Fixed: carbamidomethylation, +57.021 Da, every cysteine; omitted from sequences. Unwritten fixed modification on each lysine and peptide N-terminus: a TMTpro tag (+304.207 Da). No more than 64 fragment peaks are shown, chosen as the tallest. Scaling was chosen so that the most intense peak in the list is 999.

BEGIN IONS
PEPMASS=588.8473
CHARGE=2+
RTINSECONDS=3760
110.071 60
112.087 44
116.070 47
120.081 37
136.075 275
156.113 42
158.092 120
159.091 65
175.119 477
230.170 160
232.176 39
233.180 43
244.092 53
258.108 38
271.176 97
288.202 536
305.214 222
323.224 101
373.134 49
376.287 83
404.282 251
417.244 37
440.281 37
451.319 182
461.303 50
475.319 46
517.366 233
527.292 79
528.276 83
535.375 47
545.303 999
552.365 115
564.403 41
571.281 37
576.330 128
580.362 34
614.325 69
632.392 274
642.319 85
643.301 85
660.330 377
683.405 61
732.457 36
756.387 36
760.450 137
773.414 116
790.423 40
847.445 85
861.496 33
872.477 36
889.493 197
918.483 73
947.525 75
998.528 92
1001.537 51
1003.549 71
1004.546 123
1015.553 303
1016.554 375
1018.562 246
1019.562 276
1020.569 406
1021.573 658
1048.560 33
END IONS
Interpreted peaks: 175.119 is y1 +R, 288.202 is y2 +L, 417.244 is y3 +E, 545.303 is y4 +Q, 660.330 is y5 +N[+0.9840], 773.414 is y6 +L, 404.282 is b1 +V, 517.366 is b2 +L, 632.392 is b3 +N[+0.9840], 760.450 is b4 +Q, 889.493 is b5 +E, 158.092 is y1-NH3, 271.176 is y2-NH3, 527.292 is y4-H2O, 528.276 is y4-NH3, 642.319 is y5-H2O, 643.301 is y5-NH3, 756.387 is y6-NH3, 376.287 is a1, 732.457 is a4, 861.496 is a5, 244.092 is internal N[+0.9840]Q, 258.108 is internal QE, 373.134 is internal N[+0.9840]QE, 112.087 is Imm-R-NH3, 305.214 is intact tag
Hits:
1. VLN[+0.9840]QELR - confident
Precursor error: -2.9 ppm
Backbone bonds with an ion: 6 of 6
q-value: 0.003
Species: Homo sapiens

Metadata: The biological material was derived from Homo sapiens. The proteins underwent trypsin digestion. Measured on Orbitrap Exploris 480 (HCD).